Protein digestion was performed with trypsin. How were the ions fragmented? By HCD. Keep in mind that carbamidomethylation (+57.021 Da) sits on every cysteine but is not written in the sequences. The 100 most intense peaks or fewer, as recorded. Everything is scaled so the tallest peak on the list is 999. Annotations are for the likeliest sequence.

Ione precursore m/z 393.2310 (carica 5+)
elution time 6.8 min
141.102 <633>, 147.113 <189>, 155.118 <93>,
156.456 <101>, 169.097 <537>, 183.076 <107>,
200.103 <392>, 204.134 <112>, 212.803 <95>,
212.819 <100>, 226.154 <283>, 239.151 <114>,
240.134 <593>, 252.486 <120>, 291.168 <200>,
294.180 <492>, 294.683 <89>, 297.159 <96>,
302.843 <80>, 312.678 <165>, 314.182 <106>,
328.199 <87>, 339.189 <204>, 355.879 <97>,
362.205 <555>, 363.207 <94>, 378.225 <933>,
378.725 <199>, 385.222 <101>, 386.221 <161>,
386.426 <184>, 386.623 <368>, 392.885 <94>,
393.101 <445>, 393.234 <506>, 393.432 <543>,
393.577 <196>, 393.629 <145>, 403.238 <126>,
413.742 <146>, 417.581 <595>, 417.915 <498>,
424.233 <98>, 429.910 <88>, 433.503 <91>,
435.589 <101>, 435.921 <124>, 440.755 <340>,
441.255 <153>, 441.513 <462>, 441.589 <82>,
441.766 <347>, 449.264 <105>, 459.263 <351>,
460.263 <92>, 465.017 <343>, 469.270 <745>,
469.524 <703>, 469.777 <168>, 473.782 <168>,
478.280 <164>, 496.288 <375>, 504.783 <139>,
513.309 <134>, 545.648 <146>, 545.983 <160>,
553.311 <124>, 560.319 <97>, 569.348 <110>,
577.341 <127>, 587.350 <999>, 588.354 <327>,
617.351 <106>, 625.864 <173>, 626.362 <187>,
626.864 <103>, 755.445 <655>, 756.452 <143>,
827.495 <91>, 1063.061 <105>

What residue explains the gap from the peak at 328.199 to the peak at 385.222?
Gap: 57.023 | Match: glycine (G) | Residue mass: 57.021

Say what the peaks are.
587.35 [y6], 378.23 [y8^2+], 469.27 [y10-17^2+], 755.45 [y8], 141.10 [int. AP-28], 417.58 [y13^3+], 240.13 [int. APA], 362.21 [y4], 393.43 [precursor^5+ 13C], 169.10 [int. AP], 393.23 [precursor^5+], 417.92 [y13^3+ 13C], 294.18 [y6^2+], 200.10 [b2], 496.29 [int. PAQKA], 459.26 [b14^3+], 440.76 [b9^2+], 588.35 [y6 13C], 226.15 [int. PK], 291.17 [y3], 378.73 [y8^2+ 13C], 147.11 [y1], 626.36 [y13^2+ 13C], 625.86 [y13^2+], 312.68 [b6-17^2+], 545.98 [y17^3+ 13C], 441.26 [b9^2+ 13C], 545.65 [y17^3+], 413.74 [y9^2+], 393.63 [precursor^5+ 13C2], 756.45 [y8 13C], 504.78 [b10^2+], 577.34 [y12^2+], 403.24 [b12^3+], 435.92 [b13^3+ 13C], 252.49 [y8^3+], 204.13 [y2], 569.35 [y6-18], 183.08 [b2-17], 617.35 [y13-17^2+], 314.18 [int. QKG], 626.86 [y13^2+ 13C2], 385.22 [b4], 435.59 [b13^3+], 560.32 [b11-17^2+], 297.16 [int. PAQ], 363.21 [y4 13C], 827.50 [b17-18^2+], 294.68 [y6^2+ 13C], 328.20 [b3]

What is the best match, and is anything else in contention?
AQKGQKAPAQKAPAPKASGK, probability 0.99